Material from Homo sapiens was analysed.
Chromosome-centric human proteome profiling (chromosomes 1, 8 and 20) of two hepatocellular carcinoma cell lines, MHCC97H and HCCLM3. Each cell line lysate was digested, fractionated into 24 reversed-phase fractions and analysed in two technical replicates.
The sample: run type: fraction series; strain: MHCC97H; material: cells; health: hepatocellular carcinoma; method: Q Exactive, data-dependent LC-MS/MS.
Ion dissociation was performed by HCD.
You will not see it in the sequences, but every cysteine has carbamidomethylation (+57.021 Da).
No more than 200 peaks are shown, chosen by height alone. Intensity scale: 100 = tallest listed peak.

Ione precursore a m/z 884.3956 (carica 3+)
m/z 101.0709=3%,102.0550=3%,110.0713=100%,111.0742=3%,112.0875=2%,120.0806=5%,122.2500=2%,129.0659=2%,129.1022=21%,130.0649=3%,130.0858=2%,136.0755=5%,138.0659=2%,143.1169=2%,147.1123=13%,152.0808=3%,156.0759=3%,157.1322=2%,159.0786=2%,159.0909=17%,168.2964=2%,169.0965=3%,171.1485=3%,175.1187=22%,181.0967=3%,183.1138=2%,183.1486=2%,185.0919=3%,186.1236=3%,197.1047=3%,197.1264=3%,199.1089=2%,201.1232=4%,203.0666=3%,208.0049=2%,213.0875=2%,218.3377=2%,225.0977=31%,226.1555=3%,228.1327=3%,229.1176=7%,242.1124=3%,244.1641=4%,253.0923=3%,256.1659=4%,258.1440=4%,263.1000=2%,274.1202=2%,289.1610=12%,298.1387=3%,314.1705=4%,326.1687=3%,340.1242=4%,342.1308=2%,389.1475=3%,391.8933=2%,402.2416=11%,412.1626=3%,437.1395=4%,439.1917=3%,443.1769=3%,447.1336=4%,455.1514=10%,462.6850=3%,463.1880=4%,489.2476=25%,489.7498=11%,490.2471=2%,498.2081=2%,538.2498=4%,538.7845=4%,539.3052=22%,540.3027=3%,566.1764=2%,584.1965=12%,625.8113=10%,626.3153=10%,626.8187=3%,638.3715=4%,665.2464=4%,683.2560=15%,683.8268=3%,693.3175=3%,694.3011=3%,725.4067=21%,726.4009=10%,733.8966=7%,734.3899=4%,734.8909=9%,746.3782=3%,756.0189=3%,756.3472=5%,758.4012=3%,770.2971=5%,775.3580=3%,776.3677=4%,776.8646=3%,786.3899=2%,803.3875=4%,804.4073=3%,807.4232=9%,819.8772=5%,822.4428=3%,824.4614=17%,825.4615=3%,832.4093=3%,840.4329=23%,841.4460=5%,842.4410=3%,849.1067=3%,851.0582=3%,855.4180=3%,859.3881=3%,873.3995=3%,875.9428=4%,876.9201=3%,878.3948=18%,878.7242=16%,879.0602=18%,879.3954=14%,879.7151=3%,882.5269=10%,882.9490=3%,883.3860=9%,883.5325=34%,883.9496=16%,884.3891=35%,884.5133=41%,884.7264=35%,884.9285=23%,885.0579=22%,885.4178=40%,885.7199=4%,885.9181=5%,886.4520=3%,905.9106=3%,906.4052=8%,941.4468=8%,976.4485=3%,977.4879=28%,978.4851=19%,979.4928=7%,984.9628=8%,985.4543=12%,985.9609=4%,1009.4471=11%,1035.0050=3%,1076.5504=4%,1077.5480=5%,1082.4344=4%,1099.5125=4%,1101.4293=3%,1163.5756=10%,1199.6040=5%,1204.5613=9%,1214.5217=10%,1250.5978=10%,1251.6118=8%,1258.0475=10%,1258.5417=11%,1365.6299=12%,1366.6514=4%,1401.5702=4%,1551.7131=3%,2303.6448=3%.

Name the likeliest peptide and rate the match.
HSDDEVSATASWDSSVHDSVHLNR [99%]

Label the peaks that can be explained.
110.07 → immonium H
884.73 → parent(3+) M+1
884.39 → parent(3+)
225.10 → b_2
977.49 → y_8
489.25 → y_8(2+)
840.43 → y_7
885.06 → parent(3+) M+2
175.12 → y_1
539.31 → y_4
725.41 → y_6
978.49 → y_8 M+1
879.06 → parent-H2O(3+) M+2
878.39 → parent-H2O(3+)
159.09 → immonium W
878.72 → parent-H2O(3+) M+1
683.26 → b_6
879.40 → parent-H2O(3+) M+3
289.16 → y_2
1365.63 → y_12
584.20 → b_5
489.75 → y_8(2+) M+1
402.24 → y_3
455.15 → b_4
1163.58 → y_10
625.81 → y_11(2+)
1250.60 → y_11
626.32 → y_11(2+) M+1
941.45 → y_17(2+)
984.96 → y_18(2+)
1251.61 → y_11 M+1
979.49 → y_8 M+2
229.12 → internal-EV
819.88 → y_14(2+)
1077.55 → y_9 M+1
770.30 → b_7
1082.43 → b_11-H2O
201.12 → internal-EV-CO
258.14 → internal-VSA
437.14 → b_4-H2O
776.37 → y_13(2+)
447.13 → internal-SDDE
638.37 → y_5
1401.57 → b_13
340.12 → b_3
463.19 → b_9-H2O(2+) M+1
1076.55 → y_9
538.78 → y_9(2+)
665.25 → b_6-H2O
1551.71 → y_13
228.13 → internal-LN
462.69 → b_9-H2O(2+)
626.82 → y_11(2+) M+2
203.07 → internal-SD
102.06 → immonium E
976.45 → y_18-NH3(2+)
253.09 → internal-HD
905.91 → y_16(2+)
389.15 → internal-SWD
197.10 → a_2
855.42 → y_15(2+)
776.86 → y_13(2+) M+1
439.19 → internal-SVHD
412.16 → b_8-H2O(2+)
111.07 → immonium H M+1
498.21 → b_10-H2O(2+)
274.12 → internal-SW
566.18 → b_5-H2O
490.25 → y_8(2+) M+2
342.13 → b_6(2+)
112.09 → immonium R-NH3